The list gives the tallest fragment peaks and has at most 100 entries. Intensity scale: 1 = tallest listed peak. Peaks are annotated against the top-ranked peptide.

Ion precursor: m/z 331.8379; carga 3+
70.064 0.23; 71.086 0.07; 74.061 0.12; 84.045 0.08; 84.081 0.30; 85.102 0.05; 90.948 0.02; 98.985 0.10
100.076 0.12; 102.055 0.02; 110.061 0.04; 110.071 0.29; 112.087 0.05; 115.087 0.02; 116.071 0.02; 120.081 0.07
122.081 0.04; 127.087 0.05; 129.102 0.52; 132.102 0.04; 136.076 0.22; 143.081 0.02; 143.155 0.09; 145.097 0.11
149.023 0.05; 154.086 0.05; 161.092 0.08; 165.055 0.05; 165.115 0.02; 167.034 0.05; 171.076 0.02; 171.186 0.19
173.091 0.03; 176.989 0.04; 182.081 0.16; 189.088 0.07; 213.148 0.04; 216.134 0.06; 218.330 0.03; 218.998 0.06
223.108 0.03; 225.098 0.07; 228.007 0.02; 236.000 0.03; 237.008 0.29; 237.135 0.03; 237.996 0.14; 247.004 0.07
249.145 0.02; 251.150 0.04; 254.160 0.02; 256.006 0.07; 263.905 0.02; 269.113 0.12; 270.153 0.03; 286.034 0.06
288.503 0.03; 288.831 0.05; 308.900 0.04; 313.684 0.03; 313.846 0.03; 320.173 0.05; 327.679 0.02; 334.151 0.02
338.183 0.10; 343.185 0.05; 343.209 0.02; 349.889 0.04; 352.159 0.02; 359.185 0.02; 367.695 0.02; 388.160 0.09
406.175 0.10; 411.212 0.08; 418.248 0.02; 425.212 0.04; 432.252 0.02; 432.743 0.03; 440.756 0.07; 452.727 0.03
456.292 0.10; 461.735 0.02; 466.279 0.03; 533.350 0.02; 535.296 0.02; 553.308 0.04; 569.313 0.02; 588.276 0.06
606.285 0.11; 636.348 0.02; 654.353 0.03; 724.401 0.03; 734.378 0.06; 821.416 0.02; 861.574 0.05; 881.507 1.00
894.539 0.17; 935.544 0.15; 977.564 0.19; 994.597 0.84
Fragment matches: 182.081: y1; 269.113: y2; 406.175: y3; 606.285: y5; 734.378: y6; 367.695: y6++; 821.416: y7; 411.212: y7++; 461.735: y8++; 173.091: b2; 388.160: y3-H2O; 588.276: y5-H2O; 359.185: y6-NH3++; 452.727: y8-H2O++; 145.097: a2; 74.061: imm T; 84.081: imm K-NH3; 110.071: imm H; 136.076: imm Y
First choice: ATSKSLHSY
Estimated probability: 0.99
Runners-up: none in contention
Elemental formula: C43H68N12O15 | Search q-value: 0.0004 | Protein match: HMG box-containing protein 1 (HBP1, O60381) | Position in protein: 141-149 | Species: Homo sapiens | Measured neutral mass: 992.492 Da

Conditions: Material from Homo sapiens was analysed. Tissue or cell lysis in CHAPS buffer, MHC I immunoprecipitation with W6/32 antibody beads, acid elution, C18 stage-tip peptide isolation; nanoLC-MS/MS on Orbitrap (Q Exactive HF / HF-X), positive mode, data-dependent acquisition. Recorded for this sample: extract: MHC class I immunoprecipitated peptides. Take into account that no protease digestion was applied to these peptides.